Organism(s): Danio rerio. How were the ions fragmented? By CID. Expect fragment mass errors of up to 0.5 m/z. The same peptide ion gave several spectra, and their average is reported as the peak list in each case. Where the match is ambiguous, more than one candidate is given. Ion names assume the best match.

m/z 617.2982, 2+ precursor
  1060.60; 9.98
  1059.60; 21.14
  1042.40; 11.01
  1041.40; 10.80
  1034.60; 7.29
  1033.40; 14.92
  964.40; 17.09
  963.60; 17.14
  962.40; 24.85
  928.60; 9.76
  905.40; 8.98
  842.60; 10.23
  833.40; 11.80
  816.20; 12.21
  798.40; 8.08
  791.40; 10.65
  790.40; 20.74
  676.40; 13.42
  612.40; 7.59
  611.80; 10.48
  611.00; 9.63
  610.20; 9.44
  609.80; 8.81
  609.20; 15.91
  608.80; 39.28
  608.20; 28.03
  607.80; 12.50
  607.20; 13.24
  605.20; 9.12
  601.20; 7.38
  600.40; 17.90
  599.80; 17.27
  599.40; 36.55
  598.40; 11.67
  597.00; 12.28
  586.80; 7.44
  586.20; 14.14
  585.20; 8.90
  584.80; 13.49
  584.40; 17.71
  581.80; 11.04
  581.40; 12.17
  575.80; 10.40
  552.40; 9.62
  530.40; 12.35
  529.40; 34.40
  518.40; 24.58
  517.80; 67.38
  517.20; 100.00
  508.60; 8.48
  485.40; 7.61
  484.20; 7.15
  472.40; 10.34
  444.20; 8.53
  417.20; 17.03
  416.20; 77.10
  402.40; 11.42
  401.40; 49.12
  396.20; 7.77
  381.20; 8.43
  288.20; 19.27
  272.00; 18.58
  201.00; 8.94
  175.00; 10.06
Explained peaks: y_1 +R (175.00); y_2 +I (288.20); y_3 +L (401.40); y_4 +A (472.40); y_5 +G (529.40); y_6 +M(+15.99) (676.40); y_7 +N (790.40); y_7^2+ (396.20); y_8 +D (905.40); y_9 +G (962.40); y_10 +A (1033.40); y_10^2+ (517.20); y_11^2+ +E (581.80); b_2 +AE (201.00); b_3 +A (272.00); b_5 +GD (444.20); b_9 (833.40); b_11 +LI (1059.60); b_9-NH3 (816.20); b_11-H2O (1041.40); b_11-NH3 (1042.40); a_5 (416.20); precursor-H2O^2+ (608.20); y_3 M+1 (402.40); y_5 M+1 (530.40); y_7 M+1 (791.40); y_9 M+1 (963.60); y_10 M+1 (1034.60); b_11 M+1 (1060.60)
Leading candidate: AEAGDNM(+15.99)GALIR, probability 99%
Modifications: oxidation on M7 | Monoisotopic mass: 1232.5819 Da | Share of listed intensity explained: 54% | Order not shown by the fragments: none